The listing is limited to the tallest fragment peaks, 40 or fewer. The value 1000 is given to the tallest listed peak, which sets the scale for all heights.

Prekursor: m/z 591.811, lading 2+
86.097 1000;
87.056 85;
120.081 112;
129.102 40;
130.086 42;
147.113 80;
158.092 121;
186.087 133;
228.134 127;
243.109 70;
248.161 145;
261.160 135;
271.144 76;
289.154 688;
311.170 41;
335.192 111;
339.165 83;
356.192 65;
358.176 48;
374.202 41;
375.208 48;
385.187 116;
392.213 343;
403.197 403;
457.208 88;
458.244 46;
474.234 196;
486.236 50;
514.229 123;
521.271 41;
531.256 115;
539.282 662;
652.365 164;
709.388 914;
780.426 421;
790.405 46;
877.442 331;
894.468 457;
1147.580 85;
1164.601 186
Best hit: [Formyl]-FLNAGIFGSTK
Estimated confidence: 85%
Alternatives: anything else (confidence 15%)
Modifications: formylation on the N-terminus; Share of listed intensity explained: 92%; Bonds covered: 9 of 10; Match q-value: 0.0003; Protein: Phenylalanine ammonia-lyase 1 (PAL1, P35510); Position in protein: 144-154; Measured neutral mass: 1181.607 Da; Order not fixed by the main ion series: F1-L2
Marked peaks: 147.113 y1 +K | 248.161 y2 +T | 335.192 y3 +S | 392.213 y4 +G | 539.282 y5 +F | 652.365 y6 +I | 709.388 y7 +G | 780.426 y8 +A | 894.468 y9 +N | 289.154 b2 +[Formyl]-FL | 403.197 b3 +N | 474.234 b4 +A | 531.256 b5 +G | 129.102 y1-18 | 130.086 y1-17 | 374.202 y4-18 | 521.271 y5-18 | 877.442 y9-17 | 271.144 b2-18 | 385.187 b3-18 | 457.208 b4-17 | 514.229 b5-17 | 261.160 a2 | 158.092 internal NA-28 | 186.087 internal NA | 228.134 internal LN | 243.109 internal NAG | 356.192 internal LNAG | 86.097 Imm-L/I | 87.056 Imm-N | 120.081 Imm-F

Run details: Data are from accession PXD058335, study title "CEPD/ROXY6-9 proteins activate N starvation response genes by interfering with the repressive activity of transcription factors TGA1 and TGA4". Taxon: Arabidopsis thaliana. Sample conditions: strain: Col-0; material: root; treatment: biotin 150 µM, 1 h; extract: streptavidin pull-down of biotinylated proteins. Digest: trypsin. Instrument = Q Exactive HF. Charge deconvolution was applied to those fragments whose charge was readable.